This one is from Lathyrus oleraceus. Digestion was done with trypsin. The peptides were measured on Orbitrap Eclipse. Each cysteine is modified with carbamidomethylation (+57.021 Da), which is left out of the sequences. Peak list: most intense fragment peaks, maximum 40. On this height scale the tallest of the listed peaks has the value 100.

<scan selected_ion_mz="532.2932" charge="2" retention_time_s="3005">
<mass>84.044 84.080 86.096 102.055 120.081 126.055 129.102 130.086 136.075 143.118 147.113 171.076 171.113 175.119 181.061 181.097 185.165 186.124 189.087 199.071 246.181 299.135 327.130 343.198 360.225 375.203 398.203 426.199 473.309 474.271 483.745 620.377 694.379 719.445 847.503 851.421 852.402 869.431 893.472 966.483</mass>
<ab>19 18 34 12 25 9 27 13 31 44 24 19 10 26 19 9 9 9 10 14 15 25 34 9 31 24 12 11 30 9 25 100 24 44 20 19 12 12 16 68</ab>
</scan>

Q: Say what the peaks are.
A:
147.113 → y1 +K
246.181 → y2 +V
360.225 → y3 +N
473.309 → y4 +I
620.377 → y5 +F
719.445 → y6 +V
847.503 → y8 +GA
129.102 → y1-H2O
130.086 → y1-NH3
343.198 → y3-NH3
199.071 → b2-H2O
327.130 → b4-H2O
426.199 → b5-H2O
102.055 → a1
189.087 → a2
143.118 → AV-CO internal
171.113 → AV internal
375.203 → FIN internal
474.271 → VFIN internal
84.044 → Imm-E-H2O
84.080 → Imm-K-NH3
86.096 → Imm-L/I
120.081 → Imm-F

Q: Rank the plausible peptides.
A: ESGAVFINVK (prob. 99%)

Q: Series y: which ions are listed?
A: y1, y2, y3, y4, y5, y6 and y8.

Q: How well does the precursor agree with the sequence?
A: Theory gives m/z 532.2928; the error is then +0.8 ppm.

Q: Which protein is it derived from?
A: AAA+ ATPase domain-containing protein (KIW84_052310, A0A9D5ABS5, Pisum sativum), residues 142 to 151.